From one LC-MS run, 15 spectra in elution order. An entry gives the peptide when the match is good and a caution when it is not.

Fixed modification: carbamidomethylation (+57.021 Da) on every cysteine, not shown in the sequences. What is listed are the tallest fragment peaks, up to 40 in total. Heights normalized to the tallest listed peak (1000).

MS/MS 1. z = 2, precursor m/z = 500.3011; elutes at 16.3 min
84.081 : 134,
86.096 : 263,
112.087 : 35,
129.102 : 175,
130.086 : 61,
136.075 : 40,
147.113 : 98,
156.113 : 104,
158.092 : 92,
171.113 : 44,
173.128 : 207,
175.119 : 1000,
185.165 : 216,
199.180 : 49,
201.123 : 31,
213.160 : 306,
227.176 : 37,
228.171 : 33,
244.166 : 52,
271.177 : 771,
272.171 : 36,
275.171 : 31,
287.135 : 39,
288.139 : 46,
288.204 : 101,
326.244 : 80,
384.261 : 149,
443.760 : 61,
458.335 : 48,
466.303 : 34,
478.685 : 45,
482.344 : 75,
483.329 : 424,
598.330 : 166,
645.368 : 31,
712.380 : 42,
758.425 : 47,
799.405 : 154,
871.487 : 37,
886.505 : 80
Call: IGAIVRN[Deamidated]GAK (0.75); else other (0.25)
Labelled peaks:
m/z 147.113: y(1)
m/z 275.171: y(3)
m/z 645.368: y(6)
m/z 886.505: y(9)
m/z 443.760: y(9)++
m/z 171.113: b(2)
m/z 129.102: y(1)-H2O
m/z 130.086: y(1)-NH3
m/z 201.123: y(2)-NH3
m/z 84.081: immonium K-NH3
m/z 86.096: immonium L/I
m/z 112.087: immonium R-NH3

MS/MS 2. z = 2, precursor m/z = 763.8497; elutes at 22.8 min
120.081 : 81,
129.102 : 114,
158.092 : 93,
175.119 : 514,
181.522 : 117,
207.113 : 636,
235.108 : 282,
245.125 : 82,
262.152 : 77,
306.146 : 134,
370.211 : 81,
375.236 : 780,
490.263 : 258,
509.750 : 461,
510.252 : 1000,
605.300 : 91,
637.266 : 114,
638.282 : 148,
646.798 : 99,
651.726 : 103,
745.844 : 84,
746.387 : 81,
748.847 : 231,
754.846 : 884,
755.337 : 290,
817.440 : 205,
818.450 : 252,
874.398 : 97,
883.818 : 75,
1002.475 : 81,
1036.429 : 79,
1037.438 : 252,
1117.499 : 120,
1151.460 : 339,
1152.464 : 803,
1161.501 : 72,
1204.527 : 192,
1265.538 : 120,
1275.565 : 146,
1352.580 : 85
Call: SFASDQERDDISR picked at isotope +1 (0.99)
Chemical formula: C61H96N20O26
Monoisotopic mass: 1524.6805 Da
Matched intensity: 60%
Organism: Pisum sativum
Labelled peaks:
m/z 175.119: y(1)
m/z 262.152: y(2)
m/z 375.236: y(3)
m/z 490.263: y(4)
m/z 509.750: y(8)++
m/z 235.108: b(2)
m/z 306.146: b(3)
m/z 1036.429: b(9)
m/z 1151.460: b(10)
m/z 158.092: y(1)-NH3
m/z 245.125: y(2)-NH3
m/z 207.113: a(2)
m/z 120.081: immonium F
m/z 510.252: y(8)++ iso1
m/z 1037.438: b(9) iso1
m/z 1152.464: b(10) iso1

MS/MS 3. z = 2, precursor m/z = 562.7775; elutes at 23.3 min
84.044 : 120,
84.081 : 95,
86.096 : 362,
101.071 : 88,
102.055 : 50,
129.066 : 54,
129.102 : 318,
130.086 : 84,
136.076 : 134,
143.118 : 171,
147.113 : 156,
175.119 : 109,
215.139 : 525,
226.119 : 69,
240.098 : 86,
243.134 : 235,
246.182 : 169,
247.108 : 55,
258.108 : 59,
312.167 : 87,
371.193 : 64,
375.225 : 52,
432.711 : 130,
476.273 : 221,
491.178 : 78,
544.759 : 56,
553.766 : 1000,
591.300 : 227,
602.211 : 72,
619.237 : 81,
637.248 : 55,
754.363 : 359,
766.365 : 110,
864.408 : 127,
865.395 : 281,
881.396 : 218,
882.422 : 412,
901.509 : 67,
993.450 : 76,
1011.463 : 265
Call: IEQYN[Deamidated]TEVK (0.99)
Chemical formula: C49H77N11O19
Monoisotopic mass: 1123.5397 Da
Matched intensity: 67%
Labelled peaks:
m/z 147.113: y(1)
m/z 246.182: y(2)
m/z 375.225: y(3)
m/z 476.273: y(4)
m/z 591.300: y(5)
m/z 754.363: y(6)
m/z 882.422: y(7)
m/z 1011.463: y(8)
m/z 243.134: b(2)
m/z 371.193: b(3)
m/z 129.102: y(1)-H2O
m/z 130.086: y(1)-NH3
m/z 864.408: y(7)-H2O
m/z 865.395: y(7)-NH3
m/z 432.711: y(7)-H2O++
m/z 993.450: y(8)-H2O
m/z 215.139: a(2)
m/z 240.098: int. EQ-H2O
m/z 258.108: int. EQ
m/z 84.044: immonium E-H2O
m/z 84.081: immonium K-NH3
m/z 86.096: immonium L/I
m/z 101.071: immonium Q
m/z 102.055: immonium E
m/z 136.076: immonium Y

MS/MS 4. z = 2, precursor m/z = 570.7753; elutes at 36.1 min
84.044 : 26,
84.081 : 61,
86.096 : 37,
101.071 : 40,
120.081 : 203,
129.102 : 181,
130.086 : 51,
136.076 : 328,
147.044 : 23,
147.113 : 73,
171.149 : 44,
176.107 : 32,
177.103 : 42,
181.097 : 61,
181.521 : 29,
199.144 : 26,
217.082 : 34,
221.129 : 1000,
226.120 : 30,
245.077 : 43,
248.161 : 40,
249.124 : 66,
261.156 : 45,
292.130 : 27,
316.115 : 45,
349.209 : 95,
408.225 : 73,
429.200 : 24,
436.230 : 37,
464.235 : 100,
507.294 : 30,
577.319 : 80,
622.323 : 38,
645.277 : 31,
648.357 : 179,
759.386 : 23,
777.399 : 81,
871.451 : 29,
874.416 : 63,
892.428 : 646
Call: TFN[Deamidated]EALDTTK (0.99)
Chemical formula: C49H77N11O20
Monoisotopic mass: 1139.5346 Da
Matched intensity: 77%
Organism: Pisum sativum
Labelled peaks:
m/z 147.113: y(1)
m/z 248.161: y(2)
m/z 349.209: y(3)
m/z 464.235: y(4)
m/z 577.319: y(5)
m/z 648.357: y(6)
m/z 777.399: y(7)
m/z 892.428: y(8)
m/z 249.124: b(2)
m/z 129.102: y(1)-H2O
m/z 130.086: y(1)-NH3
m/z 759.386: y(7)-H2O
m/z 874.416: y(8)-H2O
m/z 221.129: a(2)
m/z 217.082: int. DT
m/z 245.077: int. N[Deamidated]E
m/z 316.115: int. N[Deamidated]EA
m/z 429.200: int. N[Deamidated]EAL
m/z 84.044: immonium E-H2O
m/z 84.081: immonium K-NH3
m/z 86.096: immonium L/I
m/z 120.081: immonium F

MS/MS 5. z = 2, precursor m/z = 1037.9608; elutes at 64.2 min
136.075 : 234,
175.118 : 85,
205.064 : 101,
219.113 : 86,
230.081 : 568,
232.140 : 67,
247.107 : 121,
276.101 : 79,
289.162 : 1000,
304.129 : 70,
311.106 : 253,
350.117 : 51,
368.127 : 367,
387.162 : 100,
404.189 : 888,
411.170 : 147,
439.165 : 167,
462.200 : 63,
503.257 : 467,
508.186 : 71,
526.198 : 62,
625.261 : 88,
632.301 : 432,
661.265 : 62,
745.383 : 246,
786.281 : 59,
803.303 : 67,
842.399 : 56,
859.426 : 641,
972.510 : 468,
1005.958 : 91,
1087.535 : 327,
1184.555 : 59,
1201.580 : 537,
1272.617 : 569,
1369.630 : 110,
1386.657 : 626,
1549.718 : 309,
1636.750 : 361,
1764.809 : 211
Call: YM[Oxidation]GASYNANDINLEVN[Deamidated]GGR (0.99)
Chemical formula: C86H131N25O33S
Monoisotopic mass: 2073.9062 Da
Matched intensity: 93%
Organism: Pisum sativum
Labelled peaks:
m/z 175.118: y(1)
m/z 232.140: y(2)
m/z 289.162: y(3)
m/z 404.189: y(4)
m/z 503.257: y(5)
m/z 632.301: y(6)
m/z 745.383: y(7)
m/z 859.426: y(8)
m/z 972.510: y(9)
m/z 1087.535: y(10)
m/z 1201.580: y(11)
m/z 1272.617: y(12)
m/z 1386.657: y(13)
m/z 1549.718: y(14)
m/z 1636.750: y(15)
m/z 1764.809: y(17)
m/z 311.106: b(2)
m/z 368.127: b(3)
m/z 439.165: b(4)
m/z 526.198: b(5)
m/z 803.303: b(7)
m/z 387.162: y(4)-NH3
m/z 842.399: y(8)-NH3
m/z 1184.555: y(11)-NH3
m/z 1369.630: y(13)-NH3
m/z 247.107: b(2)-CH4SO
m/z 304.129: b(3)-CH4SO
m/z 350.117: b(3)-H2O
m/z 462.200: b(5)-CH4SO
m/z 508.186: b(5)-H2O
m/z 625.261: b(6)-CH4SO
m/z 786.281: b(7)-NH3
m/z 411.170: a(4)
m/z 1005.958: precursor-CH4SO++
m/z 205.064: int. M[Oxidation]G
m/z 276.101: int. M[Oxidation]GA
m/z 136.075: immonium Y

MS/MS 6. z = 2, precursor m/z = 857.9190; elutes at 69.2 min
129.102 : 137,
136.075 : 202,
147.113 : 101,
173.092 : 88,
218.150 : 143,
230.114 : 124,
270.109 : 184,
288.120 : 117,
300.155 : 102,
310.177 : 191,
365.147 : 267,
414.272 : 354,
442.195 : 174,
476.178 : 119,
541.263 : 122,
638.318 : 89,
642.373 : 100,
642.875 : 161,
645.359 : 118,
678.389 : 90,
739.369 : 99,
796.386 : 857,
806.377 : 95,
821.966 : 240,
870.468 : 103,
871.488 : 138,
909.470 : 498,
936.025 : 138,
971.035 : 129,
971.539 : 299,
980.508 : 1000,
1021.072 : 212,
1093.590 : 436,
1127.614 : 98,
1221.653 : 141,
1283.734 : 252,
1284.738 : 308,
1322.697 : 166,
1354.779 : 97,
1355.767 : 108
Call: GN[Deamidated]GYTQIAIGTNDVYK (0.95)
Chemical formula: C75H115N19O27
Monoisotopic mass: 1713.8210 Da
Matched intensity: 51%
Organism: Pisum sativum
Labelled peaks:
m/z 147.113: y(1)
m/z 310.177: y(2)
m/z 638.318: y(5)
m/z 739.369: y(6)
m/z 796.386: y(7)
m/z 909.470: y(8)
m/z 980.508: y(9)
m/z 1093.590: y(10)
m/z 1221.653: y(11)
m/z 1322.697: y(12)
m/z 806.377: b(8)
m/z 129.102: y(1)-H2O
m/z 476.178: b(5)-H2O
m/z 230.114: int. TQ
m/z 136.075: immonium Y

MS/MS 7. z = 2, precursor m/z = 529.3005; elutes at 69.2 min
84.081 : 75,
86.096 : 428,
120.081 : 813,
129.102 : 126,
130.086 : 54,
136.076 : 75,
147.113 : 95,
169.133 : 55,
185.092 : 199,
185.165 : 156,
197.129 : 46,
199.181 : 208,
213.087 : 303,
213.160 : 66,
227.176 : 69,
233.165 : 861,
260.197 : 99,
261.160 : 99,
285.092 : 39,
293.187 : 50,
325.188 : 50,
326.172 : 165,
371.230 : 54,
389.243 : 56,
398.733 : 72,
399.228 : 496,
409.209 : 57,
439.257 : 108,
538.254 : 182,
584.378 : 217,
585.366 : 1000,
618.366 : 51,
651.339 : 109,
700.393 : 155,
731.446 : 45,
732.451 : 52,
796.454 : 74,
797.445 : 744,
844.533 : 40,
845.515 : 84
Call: FLPDPVQ[Deamidated]IK (0.99)
Chemical formula: C51H80N10O14
Monoisotopic mass: 1056.5855 Da
Matched intensity: 83%
Organism: Pisum sativum
Labelled peaks:
m/z 147.113: y(1)
m/z 260.197: y(2)
m/z 389.243: y(3)
m/z 585.366: y(5)
m/z 293.187: y(5)++
m/z 700.393: y(6)
m/z 797.445: y(7)
m/z 399.228: y(7)++
m/z 261.160: b(2)
m/z 129.102: y(1)-H2O
m/z 130.086: y(1)-NH3
m/z 371.230: y(3)-H2O
m/z 233.165: a(2)
m/z 169.133: int. PV-CO
m/z 185.092: int. PD-CO
m/z 197.129: int. PV
m/z 213.087: int. PD
m/z 326.172: int. LPD
m/z 409.209: int. PDPV
m/z 439.257: int. PVQ[Deamidated]I
m/z 538.254: int. PDPVQ[Deamidated]
m/z 651.339: int. PDPVQ[Deamidated]I
m/z 84.081: immonium K-NH3
m/z 86.096: immonium L/I
m/z 120.081: immonium F

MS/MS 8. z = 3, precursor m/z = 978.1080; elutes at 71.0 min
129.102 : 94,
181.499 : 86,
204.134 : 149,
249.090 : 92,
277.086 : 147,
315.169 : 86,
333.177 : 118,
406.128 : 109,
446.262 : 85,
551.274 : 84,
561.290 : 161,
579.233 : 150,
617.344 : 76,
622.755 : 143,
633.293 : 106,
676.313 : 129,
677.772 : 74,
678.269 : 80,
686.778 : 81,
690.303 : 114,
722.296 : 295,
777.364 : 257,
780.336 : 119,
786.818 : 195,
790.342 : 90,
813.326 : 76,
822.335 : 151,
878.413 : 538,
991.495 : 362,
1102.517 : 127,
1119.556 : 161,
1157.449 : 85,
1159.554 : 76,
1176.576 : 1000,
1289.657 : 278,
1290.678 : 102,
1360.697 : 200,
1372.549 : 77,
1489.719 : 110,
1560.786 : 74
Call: M[Oxidation]EEKVM[Dioxidation]TMESQAEALGQLTTDDLEGK (0.50); else M[Oxidation]EEKVMTM[Dioxidation]ESQAEALGQLTTDDLEGK (0.40)
Organism: Pisum sativum
Labelled peaks (first sequence):
m/z 204.134: y(2)
m/z 333.177: y(3)
m/z 446.262: y(4)
m/z 561.290: y(5)
m/z 676.313: y(6)
m/z 777.364: y(7)
m/z 878.413: y(8)
m/z 991.495: y(9)
m/z 1119.556: y(10)
m/z 1176.576: y(11)
m/z 1289.657: y(12)
m/z 1360.697: y(13)
m/z 1560.786: y(15)
m/z 277.086: b(2)
m/z 406.128: b(3)
m/z 633.293: b(5)
m/z 1157.449: b(9)
m/z 579.233: b(9)++
m/z 1372.549: b(11)
m/z 686.778: b(11)++
m/z 722.296: b(12)++
m/z 786.818: b(13)++
m/z 822.335: b(14)++
m/z 129.102: y(1)-H2O
m/z 315.169: y(3)-H2O
m/z 551.274: y(10)-H2O++
m/z 1159.554: y(11)-NH3
m/z 677.772: b(11)-H2O++
m/z 678.269: b(11)-NH3++
m/z 813.326: b(14)-H2O++
m/z 249.090: a(2)

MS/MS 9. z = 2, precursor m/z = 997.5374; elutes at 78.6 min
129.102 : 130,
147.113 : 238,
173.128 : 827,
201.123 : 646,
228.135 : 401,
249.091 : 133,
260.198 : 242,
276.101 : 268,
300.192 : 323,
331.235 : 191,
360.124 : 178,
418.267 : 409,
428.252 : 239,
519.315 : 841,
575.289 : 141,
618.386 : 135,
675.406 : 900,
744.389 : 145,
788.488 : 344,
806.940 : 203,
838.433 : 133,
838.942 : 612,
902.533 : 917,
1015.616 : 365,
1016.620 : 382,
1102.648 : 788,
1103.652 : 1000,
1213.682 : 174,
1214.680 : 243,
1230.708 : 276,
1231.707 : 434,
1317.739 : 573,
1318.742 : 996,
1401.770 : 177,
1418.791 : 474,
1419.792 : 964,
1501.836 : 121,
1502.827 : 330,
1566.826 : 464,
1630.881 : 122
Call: SLVQM[Oxidation]TSQSINLGVTSAIK picked at isotope +1 (0.99)
Chemical formula: C84H149N23O30S
Monoisotopic mass: 1992.0561 Da
Matched intensity: 91%
Organism: Pisum sativum
Labelled peaks:
m/z 147.113: y(1)
m/z 260.198: y(2)
m/z 331.235: y(3)
m/z 418.267: y(4)
m/z 519.315: y(5)
m/z 618.386: y(6)
m/z 675.406: y(7)
m/z 788.488: y(8)
m/z 902.533: y(9)
m/z 1015.616: y(10)
m/z 1102.648: y(11)
m/z 1230.708: y(12)
m/z 1317.739: y(13)
m/z 1418.791: y(14)
m/z 201.123: b(2)
m/z 300.192: b(3)
m/z 428.252: b(4)
m/z 575.289: b(5)
m/z 129.102: y(1)-H2O
m/z 1213.682: y(12)-NH3
m/z 1401.770: y(14)-NH3
m/z 838.433: y(16)-H2O++
m/z 173.128: a(2)
m/z 228.135: int. VQ
m/z 249.091: int. M[Oxidation]T
m/z 276.101: int. QM[Oxidation]
m/z 838.942: y(16)-H2O++ iso1
m/z 1016.620: y(10) iso1
m/z 1103.652: y(11) iso1
m/z 1214.680: y(12)-NH3 iso1
m/z 1231.707: y(12) iso1
m/z 1318.742: y(13) iso1
m/z 1419.792: y(14) iso1

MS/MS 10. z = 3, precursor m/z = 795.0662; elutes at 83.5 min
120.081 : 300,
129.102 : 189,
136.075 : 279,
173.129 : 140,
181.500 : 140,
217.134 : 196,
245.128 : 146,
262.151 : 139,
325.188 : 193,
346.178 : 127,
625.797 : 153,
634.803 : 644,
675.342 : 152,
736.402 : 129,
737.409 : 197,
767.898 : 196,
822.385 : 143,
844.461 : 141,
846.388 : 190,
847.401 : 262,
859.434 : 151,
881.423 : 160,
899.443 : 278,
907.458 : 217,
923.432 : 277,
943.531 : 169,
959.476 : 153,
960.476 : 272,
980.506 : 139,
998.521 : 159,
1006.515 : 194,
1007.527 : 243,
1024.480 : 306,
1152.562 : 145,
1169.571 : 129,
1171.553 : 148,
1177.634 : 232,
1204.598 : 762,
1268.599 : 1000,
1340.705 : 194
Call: TTASGVELGTVVPFTTM[Oxidation]QN[Deamidated]AVSR (0.55); else TTASGVELGTVVPFTTM[Oxidation]Q[Deamidated]NAVSR (0.30)
Organism: Pisum sativum
Labelled peaks (first sequence):
m/z 262.151: y(2)
m/z 675.342: y(6)
m/z 822.385: y(7)
m/z 923.432: y(8)
m/z 1024.480: y(9)
m/z 1171.553: y(10)
m/z 1268.599: y(11)
m/z 634.803: y(11)++
m/z 245.128: y(2)-NH3
m/z 859.434: y(8)-CH4SO
m/z 960.476: y(9)-CH4SO
m/z 1204.598: y(11)-CH4SO
m/z 625.797: y(11)-H2O++
m/z 899.443: b(10)-H2O
m/z 998.521: b(11)-H2O
m/z 346.178: int. PFT
m/z 120.081: immonium F

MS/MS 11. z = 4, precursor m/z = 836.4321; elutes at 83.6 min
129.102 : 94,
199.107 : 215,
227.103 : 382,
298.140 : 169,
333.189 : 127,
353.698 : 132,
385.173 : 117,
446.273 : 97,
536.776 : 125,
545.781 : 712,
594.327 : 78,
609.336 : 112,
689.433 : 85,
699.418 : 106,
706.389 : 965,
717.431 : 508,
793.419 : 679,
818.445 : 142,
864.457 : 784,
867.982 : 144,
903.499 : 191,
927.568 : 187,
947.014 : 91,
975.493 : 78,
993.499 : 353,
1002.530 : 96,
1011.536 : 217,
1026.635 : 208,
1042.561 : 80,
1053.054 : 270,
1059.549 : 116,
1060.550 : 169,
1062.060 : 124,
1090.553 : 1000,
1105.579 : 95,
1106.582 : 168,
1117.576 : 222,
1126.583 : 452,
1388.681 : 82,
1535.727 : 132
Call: KVGAFTIPLVLSNQHEASETEPEASPYIGTR picked at isotope +1 (0.99)
Chemical formula: C148H233N39O49
Monoisotopic mass: 3340.6939 Da
Matched intensity: 89%
Organism: Pisum sativum
Labelled peaks:
m/z 333.189: y(3)
m/z 446.273: y(4)
m/z 609.336: y(5)
m/z 706.389: y(6)
m/z 353.698: y(6)++
m/z 793.419: y(7)
m/z 864.457: y(8)
m/z 993.499: y(9)
m/z 1090.553: y(10)
m/z 545.781: y(10)++
m/z 717.431: b(7)
m/z 927.568: b(9)
m/z 1026.635: b(10)
m/z 867.982: b(16)++
m/z 903.499: b(17)++
m/z 947.014: b(18)++
m/z 1011.536: b(19)++
m/z 1062.060: b(20)++
m/z 1126.583: b(21)++
m/z 975.493: y(9)-H2O
m/z 536.776: y(10)-H2O++
m/z 699.418: b(7)-H2O
m/z 1002.530: b(19)-H2O++
m/z 1053.054: b(20)-H2O++
m/z 1117.576: b(21)-H2O++
m/z 689.433: a(7)
m/z 199.107: int. EP-CO
m/z 227.103: int. EP
m/z 298.140: int. PEA
m/z 385.173: int. PEAS

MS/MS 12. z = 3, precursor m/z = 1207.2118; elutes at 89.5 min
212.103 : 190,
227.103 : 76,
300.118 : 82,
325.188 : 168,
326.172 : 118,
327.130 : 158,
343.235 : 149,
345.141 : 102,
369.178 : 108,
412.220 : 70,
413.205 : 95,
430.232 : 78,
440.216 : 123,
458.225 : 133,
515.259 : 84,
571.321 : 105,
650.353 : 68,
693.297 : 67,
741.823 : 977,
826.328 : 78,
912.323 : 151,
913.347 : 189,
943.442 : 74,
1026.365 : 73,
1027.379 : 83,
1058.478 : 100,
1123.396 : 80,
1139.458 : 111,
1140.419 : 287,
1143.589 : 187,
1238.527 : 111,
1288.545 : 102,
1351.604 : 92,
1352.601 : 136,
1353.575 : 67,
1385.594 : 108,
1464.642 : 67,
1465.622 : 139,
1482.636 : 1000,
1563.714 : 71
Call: ADASLPDSYFSESPEVIQTVPPDDDQEDNNPVK picked at isotope +1 (0.85); else ADASLPDSYFSESPEVIQ[Deamidated]TVPPDDDQEDNNPVK (0.05)
Chemical formula: C155H232N38O62
Monoisotopic mass: 3617.6169 Da
Matched intensity: 62%
Organism: Pisum sativum
Labelled peaks (first sequence):
m/z 343.235: y(3)
m/z 571.321: y(5)
m/z 943.442: y(8)
m/z 1058.478: y(9)
m/z 1385.594: y(12)
m/z 693.297: y(12)++
m/z 1482.636: y(13)
m/z 741.823: y(13)++
m/z 345.141: b(4)
m/z 458.225: b(5)
m/z 1465.622: y(13)-NH3
m/z 327.130: b(4)-H2O
m/z 440.216: b(5)-H2O
m/z 430.232: a(5)
m/z 212.103: int. NP
m/z 227.103: int. PE
m/z 300.118: int. PDS
m/z 326.172: int. LPD
m/z 413.205: int. SLPD

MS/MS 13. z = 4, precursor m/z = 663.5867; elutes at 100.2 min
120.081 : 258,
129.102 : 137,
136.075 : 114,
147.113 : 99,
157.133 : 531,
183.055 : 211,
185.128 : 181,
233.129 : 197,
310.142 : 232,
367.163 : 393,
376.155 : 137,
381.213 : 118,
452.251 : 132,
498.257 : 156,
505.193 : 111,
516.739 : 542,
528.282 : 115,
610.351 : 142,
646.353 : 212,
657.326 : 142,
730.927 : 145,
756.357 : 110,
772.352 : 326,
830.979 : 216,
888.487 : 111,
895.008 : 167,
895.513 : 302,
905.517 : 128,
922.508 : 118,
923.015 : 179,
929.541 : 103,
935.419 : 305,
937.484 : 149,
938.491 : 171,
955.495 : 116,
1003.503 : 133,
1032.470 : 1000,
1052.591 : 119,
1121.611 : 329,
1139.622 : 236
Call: AIVALTHAQFSPPDGLPYDEFFSK picked at isotope +1 (0.90)
Chemical formula: C125H180N28O36
Monoisotopic mass: 2649.3115 Da
Matched intensity: 65%
Organism: Pisum sativum
Labelled peaks:
m/z 147.113: y(1)
m/z 381.213: y(3)
m/z 528.282: y(4)
m/z 657.326: y(5)
m/z 772.352: y(6)
m/z 935.419: y(7)
m/z 1032.470: y(8)
m/z 516.739: y(8)++
m/z 756.357: y(13)++
m/z 185.128: b(2)
m/z 905.517: b(9)
m/z 1052.591: b(10)
m/z 1139.622: b(11)
m/z 129.102: y(1)-H2O
m/z 888.487: b(9)-NH3
m/z 1121.611: b(11)-H2O
m/z 157.133: a(2)
m/z 310.142: int. PPD
m/z 367.163: int. PPDG
m/z 505.193: int. PYDE
m/z 120.081: immonium F
m/z 136.075: immonium Y

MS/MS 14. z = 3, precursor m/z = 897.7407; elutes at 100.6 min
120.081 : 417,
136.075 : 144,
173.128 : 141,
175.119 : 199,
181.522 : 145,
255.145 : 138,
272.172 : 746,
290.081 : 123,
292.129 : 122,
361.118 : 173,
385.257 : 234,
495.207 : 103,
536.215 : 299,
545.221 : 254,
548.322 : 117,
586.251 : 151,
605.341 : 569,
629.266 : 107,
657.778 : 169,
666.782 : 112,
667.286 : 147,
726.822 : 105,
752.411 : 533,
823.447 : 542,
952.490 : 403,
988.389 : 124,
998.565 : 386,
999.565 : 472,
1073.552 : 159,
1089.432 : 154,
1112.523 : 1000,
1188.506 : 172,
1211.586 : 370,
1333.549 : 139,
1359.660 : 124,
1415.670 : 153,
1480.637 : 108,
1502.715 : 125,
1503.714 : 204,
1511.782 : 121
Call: M[Oxidation]PEGHQYETVSGFVCEAFGYIPR picked at isotope +1 (0.98)
Chemical formula: C120H172N30O37S2
Monoisotopic mass: 2689.1941 Da
Matched intensity: 78%
Organism: Pisum sativum
Labelled peaks:
m/z 175.119: y(1)
m/z 272.172: y(2)
m/z 385.257: y(3)
m/z 548.322: y(4)
m/z 605.341: y(5)
m/z 752.411: y(6)
m/z 823.447: y(7)
m/z 952.490: y(8)
m/z 1112.523: y(9)
m/z 1211.586: y(10)
m/z 1415.670: y(12)
m/z 1502.715: y(13)
m/z 988.389: b(8)
m/z 1089.432: b(9)
m/z 545.221: b(9)++
m/z 1188.506: b(10)
m/z 666.782: b(12)++
m/z 255.145: y(2)-NH3
m/z 536.215: b(9)-H2O++
m/z 629.266: b(11)-H2O++
m/z 657.778: b(12)-H2O++
m/z 290.081: int. CE
m/z 292.129: int. QY
m/z 361.118: int. CEA
m/z 120.081: immonium F
m/z 136.075: immonium Y
m/z 667.286: b(12)++ iso1
m/z 1503.714: y(13) iso1

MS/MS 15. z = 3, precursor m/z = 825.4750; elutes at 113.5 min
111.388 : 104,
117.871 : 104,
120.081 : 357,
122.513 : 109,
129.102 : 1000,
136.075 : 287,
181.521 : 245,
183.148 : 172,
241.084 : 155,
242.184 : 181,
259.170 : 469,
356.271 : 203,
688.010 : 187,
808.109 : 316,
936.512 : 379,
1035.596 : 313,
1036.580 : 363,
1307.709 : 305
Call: KLIVDIKNEISNAVQFNLSTVK picked at isotope +1 (0.60); else other (0.40)
Labelled peaks:
m/z 936.512: y(8)
m/z 1035.596: y(9)
m/z 1307.709: y(12)
m/z 242.184: b(2)
m/z 129.102: y(1)-H2O
m/z 120.081: immonium F

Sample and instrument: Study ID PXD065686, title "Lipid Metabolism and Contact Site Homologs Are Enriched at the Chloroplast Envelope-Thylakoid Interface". Organism of origin: Lathyrus oleraceus. Pea chloroplasts were lysed, and membranes were separated on discontinuous then continuous sucrose gradients. Fractions were TCA-precipitated, gel-loaded and digested in-gel with trypsin. Peptides were run by nano-LC-MS/MS on a CSH C18 column with an Orbitrap Eclipse and searched with Mascot. The sample: material: chloroplast membrane fraction; extract: sucrose gradient membrane fraction, in-gel tryptic digest. enzyme=trypsin. The mass spectrometer used for acquisition was Orbitrap Eclipse.